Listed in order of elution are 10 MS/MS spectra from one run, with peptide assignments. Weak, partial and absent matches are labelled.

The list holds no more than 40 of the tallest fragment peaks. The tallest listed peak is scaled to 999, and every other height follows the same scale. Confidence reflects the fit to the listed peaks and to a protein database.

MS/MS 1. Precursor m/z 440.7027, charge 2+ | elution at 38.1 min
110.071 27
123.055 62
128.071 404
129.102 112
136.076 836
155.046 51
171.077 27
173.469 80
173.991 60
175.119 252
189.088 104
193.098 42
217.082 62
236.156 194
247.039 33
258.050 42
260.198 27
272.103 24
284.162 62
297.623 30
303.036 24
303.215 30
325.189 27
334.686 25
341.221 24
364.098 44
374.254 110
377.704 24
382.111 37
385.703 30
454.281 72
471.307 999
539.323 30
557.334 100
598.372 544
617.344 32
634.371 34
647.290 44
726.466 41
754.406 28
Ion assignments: imm(Y) 136.08, y_1 175.12, y_4^2 236.16, b_2 247.04, y_2 303.22, y_3 374.25, a_3 382.11, y_4-NH3 454.28, y_4 471.31, y_5-NH3 617.34, y_5 634.37
Best hit: [Formyl]-C[Carboxymethyl]GYPAKR 0.85; or something unlisted 0.15
Protein match: Large ribosomal subunit protein eL37 (RPL37, P61927)

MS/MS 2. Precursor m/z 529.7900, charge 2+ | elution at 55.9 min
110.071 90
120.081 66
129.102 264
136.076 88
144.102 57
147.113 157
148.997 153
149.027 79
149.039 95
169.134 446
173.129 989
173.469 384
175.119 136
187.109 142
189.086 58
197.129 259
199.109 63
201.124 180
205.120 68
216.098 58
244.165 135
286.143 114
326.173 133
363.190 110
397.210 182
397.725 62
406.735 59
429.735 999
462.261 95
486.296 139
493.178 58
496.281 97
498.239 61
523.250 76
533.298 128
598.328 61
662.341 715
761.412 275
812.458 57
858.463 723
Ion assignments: y_1-H2O 129.10, y_1 147.11, internal VP-CO 169.13, a_2 173.13, internal VP 197.13, b_2 201.12, internal PVE 326.17, y_3 363.19, internal PVEA 397.21, y_8^2 429.74, y_4 462.26, internal PVEAV 496.28, y_5 533.30, y_6 662.34, y_7 761.41, y_8 858.46
Best hit: TVPVEAVTS[Formyl]K 0.65; or TVPVEAVT[Formyl]SK 0.25
The site of the modification is ambiguous.
Protein match: Src substrate cortactin (CTTN, Q14247)

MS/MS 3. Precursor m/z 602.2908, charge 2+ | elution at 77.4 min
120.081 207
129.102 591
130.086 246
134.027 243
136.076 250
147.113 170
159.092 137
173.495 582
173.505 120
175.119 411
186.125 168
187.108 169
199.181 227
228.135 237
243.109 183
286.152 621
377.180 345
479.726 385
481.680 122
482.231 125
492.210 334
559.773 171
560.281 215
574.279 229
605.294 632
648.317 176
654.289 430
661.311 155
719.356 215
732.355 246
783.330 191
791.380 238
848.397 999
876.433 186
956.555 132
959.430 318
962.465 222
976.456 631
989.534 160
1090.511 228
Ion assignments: imm(W) 159.09, y_1 175.12, b_2 228.14, internal NQ 243.11, y_3 377.18, y_8-H2O^2 479.73, y_4 492.21, y_5 605.29, y_6 791.38, y_7 848.40, y_8-NH3 959.43, y_8 976.46, y_9 1090.51
Best hit: INQGWLDS[Formyl]SR 0.45; or INQGWLDSS[Formyl]R 0.45
The site of the modification is ambiguous.
Protein match: Fermitin family homolog 2 (FERMT2, Q96AC1)

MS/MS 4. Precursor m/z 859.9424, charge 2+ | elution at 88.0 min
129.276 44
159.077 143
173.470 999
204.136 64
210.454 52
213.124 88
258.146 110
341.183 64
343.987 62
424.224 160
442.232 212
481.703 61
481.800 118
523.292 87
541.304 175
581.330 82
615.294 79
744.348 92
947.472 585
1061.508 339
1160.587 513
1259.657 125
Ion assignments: b_2 159.08, y_2 204.14, b_3 258.15, b_4-H2O 341.18, b_5-H2O 442.23, b_6-H2O 541.30, internal PK[Biotin]YE 744.35, y_6 947.47, y_7 1061.51, y_8 1160.59, y_9 1259.66
Best hit: SAVTTVVNPK[Biotin]YEGK 0.85; or something unlisted 0.15
Protein match: Integrin beta-1 (ITGB1, P05556)

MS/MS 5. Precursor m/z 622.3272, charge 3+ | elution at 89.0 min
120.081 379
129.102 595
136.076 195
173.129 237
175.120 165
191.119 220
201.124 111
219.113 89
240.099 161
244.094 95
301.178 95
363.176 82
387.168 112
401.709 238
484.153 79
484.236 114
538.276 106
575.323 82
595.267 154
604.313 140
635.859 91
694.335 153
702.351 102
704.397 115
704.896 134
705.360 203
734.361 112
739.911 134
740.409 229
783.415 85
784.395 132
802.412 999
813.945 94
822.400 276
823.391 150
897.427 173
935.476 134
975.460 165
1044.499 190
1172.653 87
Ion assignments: imm(F) 120.08, internal TV-CO 173.13, y_1 175.12, internal FA-CO 191.12, internal TV 201.12, internal FA 219.11, b_2 240.10, b_3 387.17, y_7^2 401.71, b_5 595.27, y_5 604.31, y_11^2 635.86, b_6 694.34, y_12^2 704.40, y_12^2 M+1 704.90, y_6 705.36, y_13^2 739.91, y_13^2 M+1 740.41, y_7-H2O 784.40, y_7 802.41, b_7 822.40, b_8 935.48
Best hit: [Formyl]-NPFAHVQLKPTVTNDR 0.85; or something unlisted 0.15
Protein match: BAR/IMD domain-containing adapter protein 2 (BAIAP2, Q9UQB8)

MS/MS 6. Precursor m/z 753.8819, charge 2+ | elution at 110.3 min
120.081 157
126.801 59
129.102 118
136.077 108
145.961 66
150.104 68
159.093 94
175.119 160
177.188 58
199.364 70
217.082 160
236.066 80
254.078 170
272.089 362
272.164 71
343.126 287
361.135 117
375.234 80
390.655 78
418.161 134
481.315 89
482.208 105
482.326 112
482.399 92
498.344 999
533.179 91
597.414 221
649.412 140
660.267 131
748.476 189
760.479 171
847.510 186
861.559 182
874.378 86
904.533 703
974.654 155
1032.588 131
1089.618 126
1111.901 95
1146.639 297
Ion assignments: imm(Y) 136.08, y_1 175.12, b_3-H2O 272.09, b_4-H2O 343.13, b_4 361.14, b_5 418.16, y_4-NH3 481.32, y_4 498.34, y_5 597.41, b_8 660.27, y_6 760.48, y_7 847.51, y_8 904.53, y_9 1032.59, y_10 1089.62, y_11 1146.64
Best hit: [Formyl]-SSSAGGQGSYVPLLR 0.80; or something unlisted 0.20

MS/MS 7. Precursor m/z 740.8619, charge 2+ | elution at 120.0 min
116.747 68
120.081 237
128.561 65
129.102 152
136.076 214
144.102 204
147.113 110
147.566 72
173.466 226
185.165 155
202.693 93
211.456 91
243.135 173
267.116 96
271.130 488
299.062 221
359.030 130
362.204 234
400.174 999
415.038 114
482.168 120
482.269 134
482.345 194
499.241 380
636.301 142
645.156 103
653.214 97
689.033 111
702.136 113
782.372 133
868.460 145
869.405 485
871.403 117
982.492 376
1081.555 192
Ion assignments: y_1-H2O 129.10, imm(Y) 136.08, y_1 147.11, a_2 243.14, b_2 271.13, y_3 362.20, b_3 400.17, b_4 499.24, y_5-NH3 636.30, y_6 782.37, y_7 869.41, y_8 982.49, y_9 1081.56
Best hit: [Formyl]-ELEVLSEQYSQK 0.90
Protein match: Myosin phosphatase Rho-interacting protein (MPRIP, Q6WCQ1)

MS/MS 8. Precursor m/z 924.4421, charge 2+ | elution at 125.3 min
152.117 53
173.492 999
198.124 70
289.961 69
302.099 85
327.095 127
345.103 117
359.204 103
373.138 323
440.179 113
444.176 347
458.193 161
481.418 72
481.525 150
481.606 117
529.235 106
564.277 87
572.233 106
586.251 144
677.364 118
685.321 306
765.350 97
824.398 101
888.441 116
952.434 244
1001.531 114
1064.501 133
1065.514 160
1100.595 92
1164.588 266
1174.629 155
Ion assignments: b_3-H2O 327.10, b_3 345.10, y_3 359.20, b_4-H2O 440.18, b_4 458.19, b_5 529.24, b_6 586.25, b_7 685.32, y_6 765.35, y_9 1064.50, b_11-H2O 1065.51
Best hit: [Formyl]-NDSLAGVVIADNEYPSR 0.90
Protein match: Synaptobrevin homolog YKT6 (YKT6, O15498)

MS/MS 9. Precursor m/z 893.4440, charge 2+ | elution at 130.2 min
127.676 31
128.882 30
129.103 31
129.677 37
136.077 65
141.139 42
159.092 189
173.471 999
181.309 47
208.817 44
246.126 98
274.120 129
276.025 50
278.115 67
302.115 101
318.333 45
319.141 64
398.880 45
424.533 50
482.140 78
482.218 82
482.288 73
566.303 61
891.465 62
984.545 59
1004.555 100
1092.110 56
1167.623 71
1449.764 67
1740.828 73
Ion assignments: imm(Y) 136.08, imm(W) 159.09, y_2-NH3 302.12, y_2 319.14, b_5 566.30, b_8 891.47, b_9 1004.56, b_10 1167.62, b_13-H2O 1449.76
Best hit: LDSLHPDLIYNVSWN 0.90
Protein match: Coronin-1B (CORO1B, Q9BR76)

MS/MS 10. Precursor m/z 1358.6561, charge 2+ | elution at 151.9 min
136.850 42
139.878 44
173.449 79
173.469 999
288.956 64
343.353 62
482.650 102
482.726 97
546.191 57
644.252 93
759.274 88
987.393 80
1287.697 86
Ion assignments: b_5 644.25, b_6 759.27, b_8 987.39, y_11 1287.70
Best hit: [Formyl]-QEDKDDLDVTELTNEDLLDQLVK 0.35; or something unlisted 0.65

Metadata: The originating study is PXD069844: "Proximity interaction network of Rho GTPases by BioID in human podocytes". The sample was obtained from Homo sapiens. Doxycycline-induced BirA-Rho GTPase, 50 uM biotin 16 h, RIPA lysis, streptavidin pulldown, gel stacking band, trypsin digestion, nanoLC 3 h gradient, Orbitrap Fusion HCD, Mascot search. Sample details: material: immortalized podocytes, streptavidin pulldown; treatment: BioID bait Rac1; genotype: wild type. The digest was prepared with trypsin. Spectrometer: Orbitrap Fusion.